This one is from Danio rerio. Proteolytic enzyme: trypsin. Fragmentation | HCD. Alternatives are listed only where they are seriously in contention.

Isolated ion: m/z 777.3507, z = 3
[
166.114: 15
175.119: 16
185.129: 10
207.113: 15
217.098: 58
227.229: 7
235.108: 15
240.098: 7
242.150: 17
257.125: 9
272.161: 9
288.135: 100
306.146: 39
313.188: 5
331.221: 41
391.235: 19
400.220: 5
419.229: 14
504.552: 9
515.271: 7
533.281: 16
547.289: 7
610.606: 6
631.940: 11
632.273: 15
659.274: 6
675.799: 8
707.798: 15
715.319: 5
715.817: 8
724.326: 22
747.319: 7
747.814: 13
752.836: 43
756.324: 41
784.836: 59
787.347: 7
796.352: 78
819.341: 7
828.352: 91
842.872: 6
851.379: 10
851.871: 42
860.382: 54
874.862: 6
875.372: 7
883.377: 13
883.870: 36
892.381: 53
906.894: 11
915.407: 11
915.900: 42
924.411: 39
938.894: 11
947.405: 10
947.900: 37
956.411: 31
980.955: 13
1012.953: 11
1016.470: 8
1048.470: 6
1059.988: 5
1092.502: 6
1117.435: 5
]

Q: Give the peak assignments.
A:
- 175.119: y1 +R
- 331.221: y2 +R
- 166.114: y2²⁺
- 533.281: y4 +SD
- 659.274: y12²⁺
- 707.798: y13²⁺ +P
- 756.324: y14²⁺ +P
- 784.836: y15²⁺ +G
- 828.352: y16²⁺ +S
- 892.381: y17²⁺ +Q
- 956.411: y18²⁺ +Q
- 1012.953: y19²⁺ +L
- 1048.470: y20²⁺ +A
- 235.108: b2 +FS
- 306.146: b3 +A
- 419.229: b4 +L
- 547.289: b5 +Q
- 515.271: y4-H2O
- 675.799: y13-CH4SO²⁺
- 724.326: y14-CH4SO²⁺
- 747.319: y14-H2O²⁺
- 747.814: y14-NH3²⁺
- 752.836: y15-CH4SO²⁺
- 796.352: y16-CH4SO²⁺
- 819.341: y16-H2O²⁺
- 860.382: y17-CH4SO²⁺
- 883.377: y17-H2O²⁺
- 883.870: y17-NH3²⁺
- 924.411: y18-CH4SO²⁺
- 947.405: y18-H2O²⁺
- 947.900: y18-NH3²⁺
- 980.955: y19-CH4SO²⁺
- 1016.470: y20-CH4SO²⁺
- 217.098: b2-H2O
- 288.135: b3-H2O
- 207.113: a2
- 391.235: a4
- 185.129: internal AL
- 242.150: internal LQ
- 257.125: internal QQ
- 272.161: internal SAL
- 313.188: internal ALQ
- 400.220: internal SALQ

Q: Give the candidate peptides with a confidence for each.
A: FSALQQSGPPSSSSSSM[Oxidation]DSDRR
Chance of being right: 0.99

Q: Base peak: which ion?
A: m/z: 288.135 | Ion: b3-H2O | Description: the first 3 residues (FSA), charge 1+ after loss of water

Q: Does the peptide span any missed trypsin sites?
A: 1 altogether: after R21.

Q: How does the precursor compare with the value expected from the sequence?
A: That is an error of +2.7 ppm, since the calculated m/z is 777.3486.

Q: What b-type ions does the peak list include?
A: b2, b3, b4 and b5.